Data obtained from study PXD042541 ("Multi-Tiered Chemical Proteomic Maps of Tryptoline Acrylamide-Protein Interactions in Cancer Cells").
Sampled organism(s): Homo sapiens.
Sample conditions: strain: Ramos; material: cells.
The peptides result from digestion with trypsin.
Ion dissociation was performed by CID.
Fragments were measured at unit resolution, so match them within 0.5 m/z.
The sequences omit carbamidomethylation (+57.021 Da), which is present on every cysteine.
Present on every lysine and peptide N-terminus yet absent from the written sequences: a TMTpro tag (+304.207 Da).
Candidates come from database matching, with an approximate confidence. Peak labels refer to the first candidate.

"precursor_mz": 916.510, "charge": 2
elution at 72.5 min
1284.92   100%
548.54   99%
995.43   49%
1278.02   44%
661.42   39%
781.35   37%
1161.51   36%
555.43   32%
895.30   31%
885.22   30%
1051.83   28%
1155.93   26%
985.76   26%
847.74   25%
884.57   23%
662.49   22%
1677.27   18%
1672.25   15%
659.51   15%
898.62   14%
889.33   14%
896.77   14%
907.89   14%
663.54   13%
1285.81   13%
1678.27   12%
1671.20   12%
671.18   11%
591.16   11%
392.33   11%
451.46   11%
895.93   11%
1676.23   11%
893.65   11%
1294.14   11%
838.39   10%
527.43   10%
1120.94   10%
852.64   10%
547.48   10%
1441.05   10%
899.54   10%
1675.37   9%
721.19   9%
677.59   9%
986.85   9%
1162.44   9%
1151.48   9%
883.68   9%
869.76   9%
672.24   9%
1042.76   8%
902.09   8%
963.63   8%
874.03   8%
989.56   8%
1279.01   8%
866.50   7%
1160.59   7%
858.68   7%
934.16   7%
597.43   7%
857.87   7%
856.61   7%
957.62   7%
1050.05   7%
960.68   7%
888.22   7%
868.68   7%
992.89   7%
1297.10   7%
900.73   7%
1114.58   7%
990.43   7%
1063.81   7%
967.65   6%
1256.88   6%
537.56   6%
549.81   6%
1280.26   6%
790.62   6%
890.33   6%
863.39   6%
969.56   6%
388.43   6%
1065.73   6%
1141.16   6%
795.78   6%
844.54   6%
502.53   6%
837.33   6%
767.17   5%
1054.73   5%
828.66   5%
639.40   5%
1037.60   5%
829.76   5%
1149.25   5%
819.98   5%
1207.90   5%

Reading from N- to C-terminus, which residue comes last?
Lysine, written K.

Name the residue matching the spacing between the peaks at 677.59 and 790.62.
The distance between the peaks is 113.03, which fits the residue mass of leucine or isoleucine (L/I), 113.08.

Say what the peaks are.
451.46 y1, 548.54 y2, 677.59 y3, 790.62 y4, 847.74 y5, 1051.83 y7, 591.16 y8++, 1278.02 y9, 1441.05 y10, 721.19 y10++, 392.33 b1, 555.43 b2, 781.35 b4, 838.39 b5, 985.76 b6, 1042.76 b7, 1155.93 b8, 1284.92 b9, 659.51 y3-H2O, 537.56 b2-H2O, 967.65 b6-H2O, 527.43 a2, 1256.88 a9, 907.89 prec-H2O++, 986.85 b6 M+1, 1279.01 y9 M+1, 1285.81 b9 M+1

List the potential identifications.
SYPEGFGLEPK
How sure: secure, 99%

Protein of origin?
WD repeat- and FYVE domain-containing protein 4 (WDFY4, Q6ZS81), residues 2074 to 2084.